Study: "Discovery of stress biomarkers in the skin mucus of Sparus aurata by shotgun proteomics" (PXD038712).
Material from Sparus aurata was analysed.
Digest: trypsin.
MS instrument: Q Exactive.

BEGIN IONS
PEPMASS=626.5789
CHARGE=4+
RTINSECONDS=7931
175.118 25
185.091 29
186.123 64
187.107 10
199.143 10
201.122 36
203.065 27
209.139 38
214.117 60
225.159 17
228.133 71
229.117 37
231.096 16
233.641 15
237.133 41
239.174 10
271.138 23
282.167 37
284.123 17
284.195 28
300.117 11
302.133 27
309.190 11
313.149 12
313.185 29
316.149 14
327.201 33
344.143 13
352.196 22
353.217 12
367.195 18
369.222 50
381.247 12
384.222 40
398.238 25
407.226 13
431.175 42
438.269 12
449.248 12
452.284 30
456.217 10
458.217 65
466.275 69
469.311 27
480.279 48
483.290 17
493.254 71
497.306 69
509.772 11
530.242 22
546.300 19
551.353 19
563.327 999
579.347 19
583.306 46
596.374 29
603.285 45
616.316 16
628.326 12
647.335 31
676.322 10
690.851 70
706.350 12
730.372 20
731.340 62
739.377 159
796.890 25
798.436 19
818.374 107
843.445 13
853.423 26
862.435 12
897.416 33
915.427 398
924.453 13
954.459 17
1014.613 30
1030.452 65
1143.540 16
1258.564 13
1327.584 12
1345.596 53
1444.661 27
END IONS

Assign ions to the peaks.
mz,ion
175.118,y1
369.222,y3
466.275,y4
233.641,y4++
563.327,y5
282.167,y5++
862.435,y8
509.772,y9++
583.306,y10++
647.335,y11++
690.851,y12++
739.377,y13++
493.254,y13+++
796.890,y14++
954.459,y17++
284.195,b3
398.238,b4
497.306,b5
596.374,b6
798.436,b8
352.196,y3-NH3
449.248,y4-NH3
546.300,y5-NH3
730.372,y13-H2O++
480.279,b5-NH3
579.347,b6-NH3
469.311,a5
185.091,int(PS)
186.123,int(NV-CO)
187.107,int(VS)
199.143,int(VV)
201.122,int(DI-CO)
203.065,int(SD)
214.117,int(NV)
228.133,int(IN)
229.117,int(DI)
284.123,int(VSD-H2O)
300.117,int(DPS)
302.133,int(VSD)
313.149,int(PSQ)
313.185,int(NVV)
316.149,int(SDI)
327.201,int(INV)
344.143,int(DID)
431.175,int(SDID)
456.217,int(RPSD)
616.316,int(PSQFR)

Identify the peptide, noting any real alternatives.
GLINVVSDIDPSQFRPSDPPPPR
Reliability: 0.99
Also possible: none close